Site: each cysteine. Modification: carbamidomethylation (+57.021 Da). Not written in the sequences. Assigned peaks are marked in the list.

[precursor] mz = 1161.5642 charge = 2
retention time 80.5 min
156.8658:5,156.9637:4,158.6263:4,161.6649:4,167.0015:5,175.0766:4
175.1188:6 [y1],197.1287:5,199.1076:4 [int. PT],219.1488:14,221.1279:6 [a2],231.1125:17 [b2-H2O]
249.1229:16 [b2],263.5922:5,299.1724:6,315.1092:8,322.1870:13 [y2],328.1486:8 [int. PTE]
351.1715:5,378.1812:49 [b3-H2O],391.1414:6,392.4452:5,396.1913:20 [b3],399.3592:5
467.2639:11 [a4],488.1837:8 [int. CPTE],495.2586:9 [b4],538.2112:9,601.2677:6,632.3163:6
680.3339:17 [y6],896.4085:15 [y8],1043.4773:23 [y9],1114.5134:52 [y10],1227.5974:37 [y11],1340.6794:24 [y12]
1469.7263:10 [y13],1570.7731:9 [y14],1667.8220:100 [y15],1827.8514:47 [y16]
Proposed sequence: FTFVCPTEIIAFSESAAEFR
Match confidence: high
Formula: C107H156N24O32S
Calculated monoisotopic mass: 2321.1038 Da
Cleavages seen: 14 of 19
Measured neutral mass: 2321.114 Da
Termini: one end was not made by the enzyme
Residues whose order the peaks leave open: F1-T2, S13-E14, S15-E18

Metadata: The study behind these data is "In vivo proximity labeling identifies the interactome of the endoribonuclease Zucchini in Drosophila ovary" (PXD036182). This sample is of Drosophila melanogaster origin. Sample conditions: material: ovary; genotype: transgenic Zucchini-TurboID; treatment: bait: Zucchini-TurboID; extract: streptavidin-enriched biotinylated peptides. Digestion of the proteins employed trypsin. The peptide ions were fragmented by HCD; the mass spectrometer was Orbitrap Eclipse.